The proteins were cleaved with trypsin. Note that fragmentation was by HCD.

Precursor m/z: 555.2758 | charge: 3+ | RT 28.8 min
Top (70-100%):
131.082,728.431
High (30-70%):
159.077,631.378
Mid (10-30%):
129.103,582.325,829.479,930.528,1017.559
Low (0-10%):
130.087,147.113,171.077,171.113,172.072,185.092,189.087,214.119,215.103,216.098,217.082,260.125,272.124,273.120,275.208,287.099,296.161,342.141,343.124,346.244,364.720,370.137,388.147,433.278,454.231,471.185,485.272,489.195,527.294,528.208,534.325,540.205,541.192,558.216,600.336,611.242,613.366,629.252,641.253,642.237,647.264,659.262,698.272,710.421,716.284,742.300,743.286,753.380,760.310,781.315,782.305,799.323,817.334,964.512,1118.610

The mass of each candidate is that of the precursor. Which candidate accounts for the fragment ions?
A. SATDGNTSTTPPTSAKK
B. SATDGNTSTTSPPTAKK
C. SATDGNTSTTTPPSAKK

Candidate A, SATDGNTSTTPPTSAKK.

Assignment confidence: firm
Fragment matches: 129.103 [y1-18], 130.087 [y1-17], 131.082 [a2], 147.113 [y1], 159.077 [b2], 171.077 [TS-18 internal], 172.072 [GN internal], 189.087 [TS internal], 216.098 [NT internal], 217.082 [TD internal], 260.125 [b3], 273.120 [GNT internal], 275.208 [y2], 287.099 [DGN internal], 296.161 [TPP internal], 346.244 [y3], 364.720 [y7^2], 388.147 [TDGN internal], 433.278 [y4], 454.231 [PPTSA internal], 485.272 [PTSAK internal], 528.208 [b6-18], 534.325 [y5], 582.325 [PPTSAK internal], 613.366 [y6-18], 629.252 [b7-18], 631.378 [y6], 647.264 [b7], 710.421 [y7-18], 716.284 [b8-18], 728.431 [y7], 753.380 [y15^2], 817.334 [b9-18], 829.479 [y8], 930.528 [y9], 1017.559 [y10], 1118.610 [y11]